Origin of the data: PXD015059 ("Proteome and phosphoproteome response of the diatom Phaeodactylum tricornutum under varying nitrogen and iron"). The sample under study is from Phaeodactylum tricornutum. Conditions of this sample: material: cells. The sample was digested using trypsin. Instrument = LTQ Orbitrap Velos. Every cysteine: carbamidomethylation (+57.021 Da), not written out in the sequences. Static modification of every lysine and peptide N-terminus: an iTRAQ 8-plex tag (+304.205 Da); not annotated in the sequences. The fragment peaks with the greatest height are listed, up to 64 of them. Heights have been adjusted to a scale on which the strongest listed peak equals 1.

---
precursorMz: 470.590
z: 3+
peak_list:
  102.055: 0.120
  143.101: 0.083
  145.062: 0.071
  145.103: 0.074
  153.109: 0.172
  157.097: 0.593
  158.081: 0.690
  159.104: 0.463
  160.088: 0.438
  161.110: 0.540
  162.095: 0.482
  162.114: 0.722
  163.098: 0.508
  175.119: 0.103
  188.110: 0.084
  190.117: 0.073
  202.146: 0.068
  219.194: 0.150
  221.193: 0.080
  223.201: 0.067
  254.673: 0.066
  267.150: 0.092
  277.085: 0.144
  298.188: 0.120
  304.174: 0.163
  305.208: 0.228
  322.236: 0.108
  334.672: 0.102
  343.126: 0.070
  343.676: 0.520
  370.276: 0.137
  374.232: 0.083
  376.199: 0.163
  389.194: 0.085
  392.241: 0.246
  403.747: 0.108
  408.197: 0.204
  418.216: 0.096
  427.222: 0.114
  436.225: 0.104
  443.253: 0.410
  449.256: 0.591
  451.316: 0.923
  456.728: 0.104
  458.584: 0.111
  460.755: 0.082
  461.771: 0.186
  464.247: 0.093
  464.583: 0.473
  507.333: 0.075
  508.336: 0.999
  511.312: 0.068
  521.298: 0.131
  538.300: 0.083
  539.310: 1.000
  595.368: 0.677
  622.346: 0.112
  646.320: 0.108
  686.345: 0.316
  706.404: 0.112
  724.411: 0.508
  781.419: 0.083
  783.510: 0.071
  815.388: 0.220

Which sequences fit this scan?
- SFM[Oxidation]ESGK 0.99

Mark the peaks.
451.32,y(1) +K
508.34,y(2) +G
254.67,y(2)^2+
595.37,y(3) +S
298.19,y(3)^2+
724.41,y(4) +E
436.23,y(5)^2+ +M[Oxidation]
392.24,b(1) +S
539.31,b(2) +F
686.35,b(3) +M[Oxidation]
815.39,b(4) +E
706.40,y(4)-H2O
427.22,y(5)-H2O^2+
521.30,b(2)-H2O
622.35,b(3)-CH4SO
511.31,a(2)
449.26,precursor-CH4SO^3+
464.58,precursor-H2O^3+
102.06,immonium E

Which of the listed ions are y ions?
y1, y2, y3, y4 and y5.

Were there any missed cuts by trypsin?
Zero.